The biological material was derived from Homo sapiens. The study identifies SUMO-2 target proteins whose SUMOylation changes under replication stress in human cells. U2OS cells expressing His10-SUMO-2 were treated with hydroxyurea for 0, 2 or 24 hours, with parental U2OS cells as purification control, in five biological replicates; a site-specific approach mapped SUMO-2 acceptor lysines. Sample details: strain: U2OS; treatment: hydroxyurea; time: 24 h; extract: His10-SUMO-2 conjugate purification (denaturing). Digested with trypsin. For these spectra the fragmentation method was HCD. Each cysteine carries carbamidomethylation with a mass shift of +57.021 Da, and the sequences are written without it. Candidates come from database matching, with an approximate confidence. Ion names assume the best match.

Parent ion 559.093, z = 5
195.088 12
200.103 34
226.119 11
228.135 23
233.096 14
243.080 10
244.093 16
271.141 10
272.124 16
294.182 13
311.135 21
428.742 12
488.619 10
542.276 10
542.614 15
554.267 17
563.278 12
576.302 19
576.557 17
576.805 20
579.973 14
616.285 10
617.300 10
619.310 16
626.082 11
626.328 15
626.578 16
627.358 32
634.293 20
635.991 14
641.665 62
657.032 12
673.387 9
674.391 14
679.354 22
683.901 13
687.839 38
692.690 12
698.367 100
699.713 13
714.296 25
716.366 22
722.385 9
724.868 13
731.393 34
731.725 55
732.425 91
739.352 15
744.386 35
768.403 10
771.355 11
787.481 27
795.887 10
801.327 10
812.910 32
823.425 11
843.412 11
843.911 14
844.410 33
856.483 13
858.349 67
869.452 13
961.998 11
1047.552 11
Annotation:
619.310 y11^2
687.839 y12^2 +H
744.386 y13^2 +L
812.910 y14^2 +H
542.276 y14^3
869.452 y15^2 +L
579.973 y15^3
961.998 y17^2 +GQ
641.665 y17^3
679.354 y18^3 +L
698.367 y19^3 +G
731.393 y20^3 +V
272.124 b3 +GDV
768.403 b15-18^2
228.135 internal GLG
542.614 y14^3+i
731.725 y20^3+i
Rank 1: GDVQAQVGLGQLHLHGGRGVEQNHQR picked at isotope +1
Estimated confidence: 0.90
Modified residues: none; Chemical formula: C116H188N44O37; Theoretical neutral mass: 2789.4182 Da; Intensity explained: 38%; From protein: Protein sel-1 homolog 1 (SEL1L, Q9UBV2); Position in protein: 371-396; Neutral mass: 2790.429 Da (M+1 peak); Residues the ladder does not order: G1-V3, Q4-Q6, G10-Q11, G16-R26